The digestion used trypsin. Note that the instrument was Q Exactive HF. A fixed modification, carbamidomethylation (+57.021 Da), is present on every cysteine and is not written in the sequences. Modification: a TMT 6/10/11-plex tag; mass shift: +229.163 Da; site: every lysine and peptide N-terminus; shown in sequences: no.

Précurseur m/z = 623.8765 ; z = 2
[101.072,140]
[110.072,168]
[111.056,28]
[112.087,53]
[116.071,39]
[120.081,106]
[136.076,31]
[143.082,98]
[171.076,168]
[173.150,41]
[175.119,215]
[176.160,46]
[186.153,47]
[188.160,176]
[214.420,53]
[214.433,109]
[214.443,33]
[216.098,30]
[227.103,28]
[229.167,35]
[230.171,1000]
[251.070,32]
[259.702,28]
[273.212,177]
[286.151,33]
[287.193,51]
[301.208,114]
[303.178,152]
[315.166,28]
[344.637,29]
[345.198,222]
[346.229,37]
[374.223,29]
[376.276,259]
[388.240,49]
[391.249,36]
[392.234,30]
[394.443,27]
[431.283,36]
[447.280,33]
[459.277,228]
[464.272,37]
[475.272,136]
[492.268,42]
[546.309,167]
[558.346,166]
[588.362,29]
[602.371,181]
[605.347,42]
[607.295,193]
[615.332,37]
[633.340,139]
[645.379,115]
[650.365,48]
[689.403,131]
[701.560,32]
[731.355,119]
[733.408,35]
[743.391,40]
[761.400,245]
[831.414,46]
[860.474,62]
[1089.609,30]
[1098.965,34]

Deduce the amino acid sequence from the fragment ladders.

Since the precursor at m/z 623.8765 has charge 2+, its neutral mass is 1245.738 Da.

We read the y series from the C-terminus, starting from water plus a proton (19.018):
y1 376.276: +357.258 = K(+229.16)
y3 602.371: +226.095 = a gap, perhaps E + P
y4 689.403: +87.032 = S
Gap from the last y ion to MH+: 557.34 = an unread stretch

The b ladder begins at 1.007 (a proton) and is read from the N-terminus:
b1 301.208: +300.201 = A with the terminal +229.16
b2 388.240: +87.032 = S
b3 459.277: +71.037 = A
b4 558.346: +99.069 = V
b5 645.379: +87.033 = S
Remainder from the last b ion to MH+ minus water: 583.36 = an unread stretch

The steps fix ASAVS<226.095>K, where a mass stands for residues that they leave open.

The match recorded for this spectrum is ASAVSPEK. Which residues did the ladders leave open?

The gap of 226.095 is PE, calculated 226.095.
Total: 1245.733 Da calculated, 1245.738 Da from the precursor.

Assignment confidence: 98%
Fragment annotation: 230.171 -> whole tag; 273.212 -> a1+; 301.208 -> b1+; 376.276 -> y1+; 388.240 -> b2+; 431.283 -> a3+; 459.277 -> b3+; 558.346 -> b4+; 602.371 -> y3+; 645.379 -> b5+; 689.403 -> y4+